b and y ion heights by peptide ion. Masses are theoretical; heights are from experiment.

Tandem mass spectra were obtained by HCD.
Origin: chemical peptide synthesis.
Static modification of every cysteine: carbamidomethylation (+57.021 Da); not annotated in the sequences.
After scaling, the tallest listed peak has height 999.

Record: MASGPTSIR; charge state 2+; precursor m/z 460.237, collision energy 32
175.119  88 [y1]
203.085  264 [b2]
287.171  211 [y5++]
288.203  21 [y2]
290.117  51 [b3]
315.682  20 [y6++]
347.138  6 [b4]
359.198  9 [y7++]
375.235  61 [y3]
476.283  86 [y4]
573.336  250 [y5]
630.357  279 [y6]
717.389  999 [y7]
788.426  415 [y8]

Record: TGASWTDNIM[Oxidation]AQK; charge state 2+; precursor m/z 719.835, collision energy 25
147.113  105 [y1]
159.076  226 [b2]
230.114  230 [b3]
275.171  56 [y2]
317.146  195 [b4]
346.208  154 [y3]
493.244  192 [y4]
503.225  107 [b5]
561.766  105 [y9++]
604.273  48 [b6]
605.282  111 [y10++]
606.328  58 [y5]
640.801  73 [y11++]
669.311  53 [y12++]
833.342  9 [b8]
835.398  368 [y7]
936.445  999 [y8]
946.427  57 [b9]
1093.462  36 [b10]
1122.525  437 [y9]
1164.499  29 [b11]
1209.557  283 [y10]
1280.594  31 [y11]
1292.558  33 [b12]
1337.615  10 [y12]

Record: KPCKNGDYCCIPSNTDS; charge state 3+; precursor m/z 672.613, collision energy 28
106.050  92 [y1]
221.077  316 [y2]
226.155  114 [b2]
322.124  67 [y3]
562.237  89 [b9++]
620.252  400 [y6]
642.252  314 [b10++]
698.794  999 [b11++]
790.836  115 [b13++]
800.372  70 [b7]
847.858  184 [b14++]
898.382  88 [b15++]
1123.466  72 [b9]
1396.581  177 [b11]

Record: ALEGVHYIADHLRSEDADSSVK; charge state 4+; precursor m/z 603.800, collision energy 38
147.113  999 [y1]
185.128  530 [b2]
246.181  286 [y2]
333.213  73 [y3]
420.245  551 [y4]
547.260  140 [y10++]
606.309  215 [y6]
607.320  107 [b6]
648.313  334 [y17+++]
660.341  63 [b12++]
672.331  430 [y12++]
681.336  175 [y18+++]
700.343  141 [y19+++]
721.336  97 [y7]
729.845  76 [y13++]
765.363  245 [y14++]
770.383  62 [b7]
821.905  446 [y15++]
903.437  519 [y16++]
903.942  291 [b16++]
939.461  145 [b17++]
1093.512  90 [y10]

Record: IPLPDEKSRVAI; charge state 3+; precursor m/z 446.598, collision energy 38
132.102  167 [y1]
203.139  43 [y2]
211.144  406 [b2]
337.221  44 [y6++]
397.226  30 [b7++]
401.743  114 [y7++]
458.309  66 [y4]
459.256  143 [y8++]
507.783  682 [y9++]
545.341  647 [y5]
564.325  61 [y10++]
673.436  369 [y6]
802.478  692 [y7]
917.505  671 [y8]
1014.558  999 [y9]
1127.642  47 [y10]

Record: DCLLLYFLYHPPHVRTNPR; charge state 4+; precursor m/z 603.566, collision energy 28
175.119  54 [y1]
276.065  596 [b2]
389.149  313 [b3]
487.262  834 [y4]
502.233  97 [b4]
537.302  578 [y9++]
545.295  172 [y13+++]
599.650  677 [y14+++]
605.831  227 [y10++]
637.344  805 [y15+++]
675.039  999 [y16+++]
687.363  303 [y11++]
742.432  108 [y6]
743.905  237 [y12++]
746.382  88 [b18+++]
817.439  345 [y13++]
898.971  249 [y14++]
955.513  79 [y15++]

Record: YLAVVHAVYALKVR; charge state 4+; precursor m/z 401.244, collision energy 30
175.119  159 [y1]
201.645  23 [y3++]
258.187  67 [y4++]
274.187  211 [y2]
277.155  107 [b2]
293.705  45 [y5++]
342.197  13 [b6++]
348.192  43 [b3]
352.882  507 [y9+++]
375.237  149 [y6++]
385.905  237 [y10+++]
402.282  418 [y3]
418.928  139 [y11+++]
424.771  35 [y7++]
442.607  222 [y12+++]
460.290  230 [y8++]
480.301  35 [y13+++]
515.366  309 [y4]
528.819  999 [y9++]
578.353  433 [y10++]
586.404  337 [y5]
627.888  130 [y11++]
663.406  219 [y12++]
749.467  501 [y6]
754.425  27 [b7]
848.535  413 [y7]
853.493  37 [b8]
919.572  574 [y8]
1056.631  71 [y9]